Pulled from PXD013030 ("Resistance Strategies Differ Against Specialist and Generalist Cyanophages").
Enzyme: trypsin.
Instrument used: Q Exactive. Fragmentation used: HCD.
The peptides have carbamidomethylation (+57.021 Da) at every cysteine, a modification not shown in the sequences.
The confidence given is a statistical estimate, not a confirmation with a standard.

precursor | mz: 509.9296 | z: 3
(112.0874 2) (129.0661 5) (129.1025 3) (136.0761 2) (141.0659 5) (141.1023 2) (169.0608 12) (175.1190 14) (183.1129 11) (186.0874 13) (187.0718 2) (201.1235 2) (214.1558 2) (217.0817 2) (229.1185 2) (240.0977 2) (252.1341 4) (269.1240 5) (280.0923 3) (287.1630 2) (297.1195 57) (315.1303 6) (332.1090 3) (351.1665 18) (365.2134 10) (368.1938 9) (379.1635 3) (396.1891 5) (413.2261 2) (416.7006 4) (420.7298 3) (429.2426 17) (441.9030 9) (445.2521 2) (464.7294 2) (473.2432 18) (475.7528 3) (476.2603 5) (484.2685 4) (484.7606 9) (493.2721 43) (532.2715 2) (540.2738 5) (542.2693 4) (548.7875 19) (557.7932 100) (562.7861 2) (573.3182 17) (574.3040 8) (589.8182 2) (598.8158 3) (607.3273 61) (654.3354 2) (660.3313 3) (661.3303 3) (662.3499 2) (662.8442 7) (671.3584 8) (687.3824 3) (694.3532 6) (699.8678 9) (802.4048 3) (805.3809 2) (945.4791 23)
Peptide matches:
1) EGQVEQQRPGLMR, 99%
Modifications: none
Formula: C62H106N22O21S
Theoretical neutral mass: 1526.7624 Da
Matched intensity: 70%
Cleavages seen: 10 of 12
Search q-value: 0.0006
Peaks accounted for:
557.7932 y9 2+
607.3273 y10 2+
297.1195 b3-H2O
493.2721 y8 2+
548.7875 y9-H2O 2+
429.2426 y7 2+
573.3182 y5
175.1190 y1
186.0874 internal GQ
169.0608 b2-H2O
365.2134 y6 2+
484.7606 y8-NH3 2+
699.8678 y12 2+
671.3584 y11 2+
662.8442 y11-NH3 2+
315.1303 b3
396.1891 b4-H2O
476.2603 y4
542.2693 internal EQQR
420.7298 y7-NH3 2+
598.8158 y10-NH3 2+
201.1235 internal VE-CO
229.1185 internal VE
662.3499 y11-H2O 2+
287.1630 y5 2+
413.2261 internal QQR
187.0718 b2
112.0874 imm R-NH3